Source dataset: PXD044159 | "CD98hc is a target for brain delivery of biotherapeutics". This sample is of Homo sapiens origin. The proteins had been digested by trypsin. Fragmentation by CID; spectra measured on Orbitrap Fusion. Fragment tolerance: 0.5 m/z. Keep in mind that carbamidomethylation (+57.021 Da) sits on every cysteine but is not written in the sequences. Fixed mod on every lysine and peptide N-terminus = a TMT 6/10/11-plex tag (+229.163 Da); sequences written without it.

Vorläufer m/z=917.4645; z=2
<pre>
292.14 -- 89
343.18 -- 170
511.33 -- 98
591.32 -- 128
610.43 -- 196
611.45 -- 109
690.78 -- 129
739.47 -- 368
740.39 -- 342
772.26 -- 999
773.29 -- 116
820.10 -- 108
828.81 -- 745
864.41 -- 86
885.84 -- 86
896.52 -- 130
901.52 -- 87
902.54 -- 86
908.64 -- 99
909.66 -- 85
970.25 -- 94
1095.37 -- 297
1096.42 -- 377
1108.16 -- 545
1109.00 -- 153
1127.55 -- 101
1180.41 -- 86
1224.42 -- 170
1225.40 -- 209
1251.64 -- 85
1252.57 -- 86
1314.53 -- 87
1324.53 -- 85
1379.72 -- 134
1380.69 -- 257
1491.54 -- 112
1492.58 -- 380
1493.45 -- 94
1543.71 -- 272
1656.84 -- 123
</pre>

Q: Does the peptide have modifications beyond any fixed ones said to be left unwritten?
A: No.

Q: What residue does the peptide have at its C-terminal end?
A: C, that is, cysteine.

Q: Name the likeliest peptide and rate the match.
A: LPAVEPTDQAQYLC
Estimated confidence: almost certain, 99%

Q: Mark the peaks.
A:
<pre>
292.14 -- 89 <y2>
343.18 -- 170 <b1>
511.33 -- 98 <b3>
591.32 -- 128 <unknown>
610.43 -- 196 <b4>
611.45 -- 109 <unknown>
690.78 -- 129 <unknown>
739.47 -- 368 <b5>
740.39 -- 342 <unknown>
772.26 -- 999 <unknown>
773.29 -- 116 <unknown>
820.10 -- 108 <unknown>
828.81 -- 745 <unknown>
864.41 -- 86 <unknown>
885.84 -- 86 <unknown>
896.52 -- 130 <unknown>
901.52 -- 87 <unknown>
902.54 -- 86 <unknown>
908.64 -- 99 <p-H2O²⁺>
909.66 -- 85 <unknown>
970.25 -- 94 <unknown>
1095.37 -- 297 <y9>
1096.42 -- 377 <unknown>
1108.16 -- 545 <unknown>
1109.00 -- 153 <unknown>
1127.55 -- 101 <unknown>
1180.41 -- 86 <unknown>
1224.42 -- 170 <y10>
1225.40 -- 209 <unknown>
1251.64 -- 85 <b10>
1252.57 -- 86 <unknown>
1314.53 -- 87 <unknown>
1324.53 -- 85 <unknown>
1379.72 -- 134 <b11>
1380.69 -- 257 <unknown>
1491.54 -- 112 <y13>
1492.58 -- 380 <unknown>
1493.45 -- 94 <unknown>
1543.71 -- 272 <unknown>
1656.84 -- 123 <unknown>
</pre>

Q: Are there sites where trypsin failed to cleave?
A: None were missed.

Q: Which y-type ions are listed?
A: y2, y9, y10 and y13.

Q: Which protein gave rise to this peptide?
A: Basement membrane-specific heparan sulfate proteoglycan core protein (HSPG2, P98160), residues 1920 to 1933.

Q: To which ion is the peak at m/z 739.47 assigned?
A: The peak at m/z 739.47 is b5: the first 5 residues (LPAVE), charge 1+.